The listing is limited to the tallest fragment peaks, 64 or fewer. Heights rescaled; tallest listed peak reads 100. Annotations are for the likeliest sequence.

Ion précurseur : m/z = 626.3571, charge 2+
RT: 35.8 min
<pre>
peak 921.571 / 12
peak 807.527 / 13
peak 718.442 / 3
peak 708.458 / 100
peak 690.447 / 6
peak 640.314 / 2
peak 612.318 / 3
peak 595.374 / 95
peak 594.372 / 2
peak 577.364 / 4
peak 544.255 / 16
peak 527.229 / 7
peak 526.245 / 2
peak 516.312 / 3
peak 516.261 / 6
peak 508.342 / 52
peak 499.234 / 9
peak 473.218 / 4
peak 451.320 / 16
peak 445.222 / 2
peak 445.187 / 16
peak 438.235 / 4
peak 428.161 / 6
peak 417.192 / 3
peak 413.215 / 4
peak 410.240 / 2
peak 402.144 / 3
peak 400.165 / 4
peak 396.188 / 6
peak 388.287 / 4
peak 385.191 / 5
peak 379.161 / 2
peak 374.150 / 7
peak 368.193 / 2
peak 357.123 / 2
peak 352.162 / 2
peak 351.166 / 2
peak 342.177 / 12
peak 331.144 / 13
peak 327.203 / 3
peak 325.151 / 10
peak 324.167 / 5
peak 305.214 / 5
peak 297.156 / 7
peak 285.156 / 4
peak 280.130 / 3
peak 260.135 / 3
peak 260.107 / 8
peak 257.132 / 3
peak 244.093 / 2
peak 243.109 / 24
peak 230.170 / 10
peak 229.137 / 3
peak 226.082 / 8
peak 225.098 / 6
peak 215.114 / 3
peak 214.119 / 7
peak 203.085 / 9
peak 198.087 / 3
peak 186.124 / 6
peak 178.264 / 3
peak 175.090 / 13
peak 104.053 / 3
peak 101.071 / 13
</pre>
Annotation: y(1) 451.320, y(2) 508.342, y(3) 595.374, y(4) 708.458, y(5) 807.527, y(6) 921.571, b(2) 203.085, b(3) 331.144, b(4) 445.187, b(5) 544.255, y(3)-18 577.364, y(4)-18 690.447, y(7)-18(2+) 516.312, b(4)-17 428.161, b(5)-18 526.245, b(5)-17 527.229, b(6)-17 640.314, a(2) 175.090, a(4) 417.192, a(5) 516.261, internal NV-28 186.124, internal NV 214.119, internal QN-28 215.114, internal QN 243.109, internal MQ 260.107, internal NVL 327.203, internal QNV 342.177, internal MQN 374.150, internal MQNV 473.218, imm Q 101.071, imm M 104.053, intact tag 305.214
Proposed peptide: AMQNVLSGK(+304.21)
Match confidence: almost certain
Modified residues: a TMTpro tag on K9
Calculated mass: 1250.6977 Da
Precursor mass error: +1.5 ppm
Share of listed intensity explained: 79%
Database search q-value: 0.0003
Protein match: NADH dehydrogenase [ubiquinone] 1 alpha subcomplex subunit 2 (Ndufa2, Q9CQ75)
Precursor neutral mass: 1250.700 Da

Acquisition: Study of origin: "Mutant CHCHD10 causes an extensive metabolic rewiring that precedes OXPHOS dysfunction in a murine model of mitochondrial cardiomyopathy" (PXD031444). The specimen is from Mus musculus. Recorded for this sample: material: heart. The proteins had been digested by trypsin. MS instrument: Orbitrap Fusion Lumos | fragmentation: HCD.